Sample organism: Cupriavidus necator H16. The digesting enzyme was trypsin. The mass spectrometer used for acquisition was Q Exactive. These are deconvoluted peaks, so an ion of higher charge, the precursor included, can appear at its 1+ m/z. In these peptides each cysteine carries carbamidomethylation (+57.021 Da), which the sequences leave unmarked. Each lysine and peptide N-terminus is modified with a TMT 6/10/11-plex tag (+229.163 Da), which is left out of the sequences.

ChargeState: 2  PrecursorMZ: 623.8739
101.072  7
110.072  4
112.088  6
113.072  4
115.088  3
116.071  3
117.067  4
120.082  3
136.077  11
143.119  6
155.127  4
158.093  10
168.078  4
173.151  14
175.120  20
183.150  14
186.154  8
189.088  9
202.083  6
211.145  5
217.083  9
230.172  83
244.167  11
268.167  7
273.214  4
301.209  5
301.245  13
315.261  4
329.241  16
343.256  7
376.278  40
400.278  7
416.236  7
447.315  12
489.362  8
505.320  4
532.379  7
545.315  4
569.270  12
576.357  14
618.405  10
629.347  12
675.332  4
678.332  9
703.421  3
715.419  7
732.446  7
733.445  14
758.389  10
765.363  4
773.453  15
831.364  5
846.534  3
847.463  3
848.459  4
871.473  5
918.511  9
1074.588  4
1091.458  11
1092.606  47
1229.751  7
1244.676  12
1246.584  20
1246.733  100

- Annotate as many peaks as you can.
  y1 +K = 376.278, y2 +I = 489.362, y3 +E = 618.405, y6 +AND = 918.511, b1 +V = 329.241, b2 +A = 400.278, b4 +ND = 629.347, b5 +E = 758.389, b6 +I = 871.473, y4-18 = 715.419, a1 = 301.245, intact tag = 230.172

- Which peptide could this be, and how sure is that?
  VANDEIK, probability 95%

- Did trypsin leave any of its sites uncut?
  Count: 0.

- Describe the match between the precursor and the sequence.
  The error is -0.2 ppm relative to the theoretical m/z of 623.8740.